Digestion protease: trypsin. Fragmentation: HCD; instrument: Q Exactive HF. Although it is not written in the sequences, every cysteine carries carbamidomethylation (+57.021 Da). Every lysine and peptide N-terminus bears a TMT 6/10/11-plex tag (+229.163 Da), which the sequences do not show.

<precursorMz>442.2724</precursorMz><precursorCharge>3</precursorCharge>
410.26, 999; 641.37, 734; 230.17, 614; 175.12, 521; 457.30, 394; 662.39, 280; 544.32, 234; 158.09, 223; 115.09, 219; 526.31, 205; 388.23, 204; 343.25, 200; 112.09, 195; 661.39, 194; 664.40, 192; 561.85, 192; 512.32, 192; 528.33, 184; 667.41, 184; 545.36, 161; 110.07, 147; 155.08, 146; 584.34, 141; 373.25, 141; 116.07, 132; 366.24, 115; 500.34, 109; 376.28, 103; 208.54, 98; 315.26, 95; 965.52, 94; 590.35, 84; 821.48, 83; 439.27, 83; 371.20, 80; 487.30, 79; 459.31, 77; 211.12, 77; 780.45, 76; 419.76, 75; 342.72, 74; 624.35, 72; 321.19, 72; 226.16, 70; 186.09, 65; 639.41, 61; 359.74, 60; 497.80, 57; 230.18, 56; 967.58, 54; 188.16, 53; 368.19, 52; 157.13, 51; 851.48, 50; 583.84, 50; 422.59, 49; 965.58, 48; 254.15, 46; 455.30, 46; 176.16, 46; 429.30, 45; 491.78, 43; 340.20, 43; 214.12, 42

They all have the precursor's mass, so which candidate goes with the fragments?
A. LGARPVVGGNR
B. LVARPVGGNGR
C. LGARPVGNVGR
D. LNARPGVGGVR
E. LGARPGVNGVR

Pick D, LNARPGVGGVR. The matched b and y ions number 3 for A, 3 for B, 4 for C, 14 for D and 6 for E.

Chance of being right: 0.99
Ions assigned: 641.37 (y7+) | 230.17 (tag ion) | 175.12 (y1+) | 457.30 (b2+) | 544.32 (y6+) | 158.09 (y1-NH3+) | 526.31 (b9++) | 388.23 (y4+) | 343.25 (b1+) | 112.09 (imm. R-NH3) | 528.33 (b3+) | 667.41 (b4-NH3+) | 155.08 (int(PG)) | 500.34 (a3+) | 315.26 (a1+) | 965.52 (y10-NH3+) | 821.48 (b6-NH3+) | 371.20 (y4-NH3+) | 487.30 (y5+) | 780.45 (y8-NH3+) | 419.76 (b6++) | 342.72 (b4++) | 624.35 (y7-NH3+) | 321.19 (y7++) | 186.09 (int(NA)) | 497.80 (b8++) | 368.19 (int(PGVGG)) | 851.48 (y9-NH3+) | 254.15 (int(PGV)) | 429.30 (a2+) | 491.78 (y10++) | 214.12 (int(GVG))